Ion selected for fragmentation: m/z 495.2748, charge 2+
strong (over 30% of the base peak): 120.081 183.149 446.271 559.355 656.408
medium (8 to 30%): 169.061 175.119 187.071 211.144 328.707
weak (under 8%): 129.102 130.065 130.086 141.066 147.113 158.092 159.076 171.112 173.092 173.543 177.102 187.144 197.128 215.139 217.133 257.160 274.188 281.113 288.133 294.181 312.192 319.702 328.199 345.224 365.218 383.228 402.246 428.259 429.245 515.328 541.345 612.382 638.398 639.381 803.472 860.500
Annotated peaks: 175.119 y1; 274.188 y2; 345.224 y3; 446.271 y4; 559.355 y5; 656.408 y6; 328.707 y6^2; 803.472 y7; 402.246 y7^2; 860.500 y8; 187.071 b2; 158.092 y1-17; 257.160 y2-17; 328.199 y3-17; 428.259 y4-18; 429.245 y4-17; 541.345 y5-18; 638.398 y6-18; 639.381 y6-17; 319.702 y6-18^2; 169.061 b2-18; 159.076 a2; 171.112 internal AV; 173.092 internal TA; 183.149 internal PI-28; 187.144 internal IT-28; 197.128 internal IT-18; 211.144 internal PI; 215.139 internal IT; 294.181 internal PIT-18; 312.192 internal PIT; 383.228 internal PITA; 120.081 Imm-F
Proposed sequence: EGFPITAVR
Reliability: 99%
Alternatives: nothing close
Modifications: none
Calculated monoisotopic mass: 988.5342 Da
Precursor mass error: +0.9 ppm
Bond coverage: 8 of 8
Neutral mass: 988.535 Da
Residues whose order the peaks leave open: none

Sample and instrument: The sample was digested using trypsin. Measurements were performed with Orbitrap Fusion as the instrument.